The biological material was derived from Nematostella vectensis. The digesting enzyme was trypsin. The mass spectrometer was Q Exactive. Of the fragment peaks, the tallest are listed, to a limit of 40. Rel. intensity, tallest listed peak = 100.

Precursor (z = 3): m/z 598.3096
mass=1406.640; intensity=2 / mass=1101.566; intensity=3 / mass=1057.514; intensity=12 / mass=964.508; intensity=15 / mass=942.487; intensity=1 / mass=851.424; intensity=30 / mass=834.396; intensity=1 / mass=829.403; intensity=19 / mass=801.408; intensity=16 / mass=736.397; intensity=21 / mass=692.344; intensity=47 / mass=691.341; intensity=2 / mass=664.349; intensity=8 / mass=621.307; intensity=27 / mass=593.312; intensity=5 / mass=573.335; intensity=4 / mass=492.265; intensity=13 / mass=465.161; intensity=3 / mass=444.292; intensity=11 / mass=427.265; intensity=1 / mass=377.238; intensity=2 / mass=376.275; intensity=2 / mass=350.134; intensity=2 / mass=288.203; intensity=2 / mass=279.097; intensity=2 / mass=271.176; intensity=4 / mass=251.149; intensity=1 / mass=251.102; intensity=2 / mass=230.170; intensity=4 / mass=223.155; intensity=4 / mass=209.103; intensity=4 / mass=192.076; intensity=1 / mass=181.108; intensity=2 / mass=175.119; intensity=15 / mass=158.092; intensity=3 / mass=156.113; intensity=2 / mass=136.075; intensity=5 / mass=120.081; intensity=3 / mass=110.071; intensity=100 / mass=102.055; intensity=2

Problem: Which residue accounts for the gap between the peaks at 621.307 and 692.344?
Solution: The observed gap, 71.037, agrees with the residue mass of alanine (A), 71.037.

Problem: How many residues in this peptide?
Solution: It has 13 residues.

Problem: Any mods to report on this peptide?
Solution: Yep: a TMT 6/10/11-plex tag on the N-terminus.

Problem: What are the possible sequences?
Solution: [+229.1629]-FDEAHIDYEGVLR (firm, 99%)

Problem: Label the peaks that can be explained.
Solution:
- 102.055: imm(E)
- 110.071: imm(H)
- 120.081: imm(F)
- 136.075: imm(Y)
- 158.092: y1-NH3
- 175.119: y1
- 181.108: internal-AH-CO
- 209.103: internal-AH
- 223.155: internal-HI-CO
- 230.170: whole tag
- 251.102: internal-DY-CO
- 251.149: internal-HI
- 271.176: y2-NH3
- 279.097: internal-DY
- 288.203: y2
- 350.134: internal-YEG
- 377.238: b1
- 427.265: y4-NH3
- 444.292: y4
- 465.161: internal-DYEG
- 492.265: b2
- 573.335: y5
- 593.312: a3
- 621.307: b3
- 664.349: a4
- 692.344: b4
- 736.397: y6
- 801.408: a5
- 829.403: b5
- 834.396: y7-NH3
- 851.424: y7
- 942.487: b6
- 964.508: y8
- 1057.514: b7
- 1101.566: y9
- 1406.640: b10

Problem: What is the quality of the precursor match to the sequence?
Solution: We calculate m/z 598.3071, so the error is +4.2 ppm.

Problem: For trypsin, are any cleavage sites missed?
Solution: Missed sites: 0.

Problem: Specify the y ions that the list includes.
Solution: y1, y2, y4, y5, y6, y7, y8 and y9.

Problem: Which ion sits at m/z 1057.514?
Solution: The identity of the m/z 1057.514 peak is b7: the first 7 residues (FDEAHID), charge 1+.